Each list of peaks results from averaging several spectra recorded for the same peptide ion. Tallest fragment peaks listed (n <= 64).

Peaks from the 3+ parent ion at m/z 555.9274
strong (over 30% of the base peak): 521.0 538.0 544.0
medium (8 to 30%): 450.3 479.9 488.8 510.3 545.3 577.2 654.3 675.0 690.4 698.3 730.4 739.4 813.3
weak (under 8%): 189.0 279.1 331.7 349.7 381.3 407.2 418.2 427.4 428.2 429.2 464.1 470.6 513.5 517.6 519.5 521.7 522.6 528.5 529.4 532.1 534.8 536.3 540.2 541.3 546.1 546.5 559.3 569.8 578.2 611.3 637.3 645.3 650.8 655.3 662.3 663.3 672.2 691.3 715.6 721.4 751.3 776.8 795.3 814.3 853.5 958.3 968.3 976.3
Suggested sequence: STGFALIYDSTESM[Oxidation]K
Probability correct: 99%
Also possible: none in contention
Elemental formula: C72H112N16O27S
Theoretical neutral mass: 1664.7604 Da
Matched intensity: 32%
Backbone bonds with an ion: 10 of 14
Stretches of unproven order: S1-T2, G3-F4, S13-K15
Annotation: 189.0 is b2+; 381.3 is y3+; 407.2 is y7++; 464.1 is b5+; 479.9 is y8-H2O++; 488.8 is y8++; 510.3 is y4+; 545.3 is y9++; 559.3 is b6-H2O+; 577.2 is b6+; 578.2 is b6+ M+1; 611.3 is y5+; 637.3 is y11++; 690.4 is b7+; 691.3 is b7+ M+1; 698.3 is y6+; 730.4 is y13-H2O++; 739.4 is y13++; 813.3 is y7+; 814.3 is y7+ M+1; 853.5 is b8+; 976.3 is y8+

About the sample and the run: The sample was taken from Schizosaccharomyces pombe. MS/MS fragmentation: CID. Fragment m/z values are accurate only to about 0.5.